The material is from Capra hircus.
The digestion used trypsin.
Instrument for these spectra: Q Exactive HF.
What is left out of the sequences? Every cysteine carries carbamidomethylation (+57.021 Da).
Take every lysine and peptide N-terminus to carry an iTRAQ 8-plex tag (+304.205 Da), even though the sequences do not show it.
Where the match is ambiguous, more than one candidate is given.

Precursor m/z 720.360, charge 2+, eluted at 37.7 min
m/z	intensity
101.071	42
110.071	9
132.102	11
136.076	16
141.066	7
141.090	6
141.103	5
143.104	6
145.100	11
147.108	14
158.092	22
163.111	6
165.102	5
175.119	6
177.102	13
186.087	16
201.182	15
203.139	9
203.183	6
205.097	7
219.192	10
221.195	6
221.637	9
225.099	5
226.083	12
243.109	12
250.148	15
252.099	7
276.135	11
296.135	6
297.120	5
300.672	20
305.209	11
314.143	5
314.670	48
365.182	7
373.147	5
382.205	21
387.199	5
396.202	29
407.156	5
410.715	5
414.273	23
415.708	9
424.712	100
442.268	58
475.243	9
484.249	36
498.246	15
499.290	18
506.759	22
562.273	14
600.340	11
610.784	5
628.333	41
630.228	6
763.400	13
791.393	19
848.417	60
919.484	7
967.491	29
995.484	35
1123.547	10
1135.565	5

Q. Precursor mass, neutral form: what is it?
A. 1438.705 Da, which is the difference m/z − 1.00728 multiplied by 2.

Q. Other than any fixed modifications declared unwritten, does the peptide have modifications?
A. No modifications to list.

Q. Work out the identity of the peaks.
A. 132.102 [y1 +L] | 203.139 [y2 +A] | 442.268 [b1 +H] | 499.290 [b2 +G] | 628.333 [b3 +E] | 791.393 [b4 +Y] | 848.417 [b5 +G] | 424.712 [b5++] | 995.484 [b6 +F] | 498.246 [b6++] | 1123.547 [b7 +Q] | 562.273 [b7++] | 415.708 [b5-H2O++] | 610.784 [b8-NH3++] | 414.273 [a1] | 600.340 [a3] | 763.400 [a4] | 967.491 [a6] | 158.092 [internal-NA-CO] | 177.102 [internal-GF-CO] | 186.087 [internal-NA] | 205.097 [internal-GF] | 243.109 [internal-QN] | 276.135 [internal-FQ] | 314.143 [internal-QNA] | 407.156 [internal-GEYG] | 101.071 [imm(Q)] | 110.071 [imm(H)] | 136.076 [imm(Y)] | 305.209 [intact tag]

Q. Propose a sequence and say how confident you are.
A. HGEYGFQNAL (confidence 99%)